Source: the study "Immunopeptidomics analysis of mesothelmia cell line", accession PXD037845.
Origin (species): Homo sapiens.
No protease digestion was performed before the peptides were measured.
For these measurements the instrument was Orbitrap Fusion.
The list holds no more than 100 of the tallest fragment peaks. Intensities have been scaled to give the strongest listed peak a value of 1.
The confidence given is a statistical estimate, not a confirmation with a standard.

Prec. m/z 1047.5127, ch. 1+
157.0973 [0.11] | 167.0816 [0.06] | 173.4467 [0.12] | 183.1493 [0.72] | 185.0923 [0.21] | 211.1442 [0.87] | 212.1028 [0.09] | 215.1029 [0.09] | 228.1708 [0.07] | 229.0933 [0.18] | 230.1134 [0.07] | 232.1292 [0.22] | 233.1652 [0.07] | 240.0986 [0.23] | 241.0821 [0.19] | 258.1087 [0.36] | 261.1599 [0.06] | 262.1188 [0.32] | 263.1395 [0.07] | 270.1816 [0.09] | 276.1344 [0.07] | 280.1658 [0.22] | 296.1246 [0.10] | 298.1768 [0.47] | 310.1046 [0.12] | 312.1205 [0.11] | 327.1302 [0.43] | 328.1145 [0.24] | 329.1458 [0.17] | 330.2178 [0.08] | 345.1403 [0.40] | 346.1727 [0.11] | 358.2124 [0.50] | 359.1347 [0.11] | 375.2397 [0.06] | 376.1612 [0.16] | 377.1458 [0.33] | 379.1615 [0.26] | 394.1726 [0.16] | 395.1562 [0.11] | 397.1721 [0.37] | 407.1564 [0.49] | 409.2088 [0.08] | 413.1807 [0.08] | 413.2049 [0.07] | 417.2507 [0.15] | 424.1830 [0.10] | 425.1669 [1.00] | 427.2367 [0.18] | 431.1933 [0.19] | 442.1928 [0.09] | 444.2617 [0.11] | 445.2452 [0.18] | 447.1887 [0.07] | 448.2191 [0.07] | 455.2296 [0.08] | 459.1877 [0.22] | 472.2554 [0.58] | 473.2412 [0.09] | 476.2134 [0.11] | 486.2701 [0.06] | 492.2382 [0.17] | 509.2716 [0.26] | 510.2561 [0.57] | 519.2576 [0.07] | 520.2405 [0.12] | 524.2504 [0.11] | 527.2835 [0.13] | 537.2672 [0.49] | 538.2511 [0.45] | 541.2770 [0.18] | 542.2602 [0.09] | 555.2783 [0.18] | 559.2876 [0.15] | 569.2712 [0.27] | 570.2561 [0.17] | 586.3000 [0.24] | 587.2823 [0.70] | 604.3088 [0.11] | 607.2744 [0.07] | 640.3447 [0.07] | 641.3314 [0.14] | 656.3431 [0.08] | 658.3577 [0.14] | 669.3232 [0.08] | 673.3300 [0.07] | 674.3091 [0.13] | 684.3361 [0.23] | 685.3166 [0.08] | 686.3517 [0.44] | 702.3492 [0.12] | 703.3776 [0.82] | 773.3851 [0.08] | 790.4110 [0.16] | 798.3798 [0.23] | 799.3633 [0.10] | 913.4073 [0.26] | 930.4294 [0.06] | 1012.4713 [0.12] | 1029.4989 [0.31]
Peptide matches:
  QESPLFNNV [0.99]
Modifications: none | Formula: C46H70N12O16 | Precursor error: +2.1 ppm | Matched intensity: 43% | Bond coverage: 7 of 8 | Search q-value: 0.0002 | From protein: Vacuolar protein-sorting-associated protein 25 (VPS25, Q9BRG1) | Location: 55-63 | Protein's organism: Homo sapiens | Residues the ladder does not order: Q1-E2
Explained peaks:
232.1292 y2
346.1727 y3
703.3776 y6
790.4110 y7
258.1087 b2
345.1403 b3
442.1928 b4
555.2783 b5
702.3492 b6
930.4294 b8
476.2134 y4-NH3
686.3517 y6-NH3
773.3851 y7-NH3
424.1830 b4-H2O
425.1669 b4-NH3
537.2672 b5-H2O
538.2511 b5-NH3
684.3361 b6-H2O
685.3166 b6-NH3
798.3798 b7-H2O
799.3633 b7-NH3
913.4073 b8-NH3
230.1134 a2
527.2835 a5
1029.4989 precursor-H2O
280.1658 int. SPL-H2O
298.1768 int. SPL
358.2124 int. PLF
376.1612 int. FNN
445.2452 int. SPLF
472.2554 int. PLFN
586.3000 int. PLFNN